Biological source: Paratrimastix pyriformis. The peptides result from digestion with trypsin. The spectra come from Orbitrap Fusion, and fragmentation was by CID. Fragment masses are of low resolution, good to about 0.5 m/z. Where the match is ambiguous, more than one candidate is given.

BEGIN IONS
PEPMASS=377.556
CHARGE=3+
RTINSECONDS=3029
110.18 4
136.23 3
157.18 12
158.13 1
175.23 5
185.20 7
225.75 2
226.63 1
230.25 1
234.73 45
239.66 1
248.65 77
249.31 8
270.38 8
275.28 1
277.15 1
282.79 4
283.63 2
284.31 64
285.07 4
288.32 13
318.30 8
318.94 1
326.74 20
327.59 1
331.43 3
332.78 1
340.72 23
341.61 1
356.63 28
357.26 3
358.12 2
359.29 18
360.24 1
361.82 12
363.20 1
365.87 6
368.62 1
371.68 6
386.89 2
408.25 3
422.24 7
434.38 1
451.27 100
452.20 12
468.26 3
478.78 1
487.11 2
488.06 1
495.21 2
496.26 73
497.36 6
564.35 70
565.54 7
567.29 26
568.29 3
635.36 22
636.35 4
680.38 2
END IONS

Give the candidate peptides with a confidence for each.
  [+229.1629]-EHALYLR 0.99

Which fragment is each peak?
  110.18 H immonium
  157.18 y1-H2O
  175.23 y1
  248.65 b2²⁺
  282.79 y4²⁺
  284.31 b3²⁺
  288.32 y2
  318.30 y5²⁺
  340.72 b4²⁺
  359.29 b1
  360.24 b1 13C
  386.89 y6²⁺
  422.24 b5²⁺
  451.27 y3
  452.20 y3 13C
  468.26 a2
  496.26 b2
  497.36 b2 13C
  564.35 y4
  565.54 y4 13C
  567.29 b3
  568.29 b3 13C
  635.36 y5
  636.35 y5 13C
  680.38 b4

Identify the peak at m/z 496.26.
m/z: 496.26 | Ion: b2 | Description: the first 2 residues (EH), charge 1+

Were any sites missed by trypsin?
None present.

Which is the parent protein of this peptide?
Uncharacterized protein (PAPYR_8131, A0ABQ8UB89), residues 176 to 182.

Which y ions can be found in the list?
y1, y2, y3, y4, y5 and y6.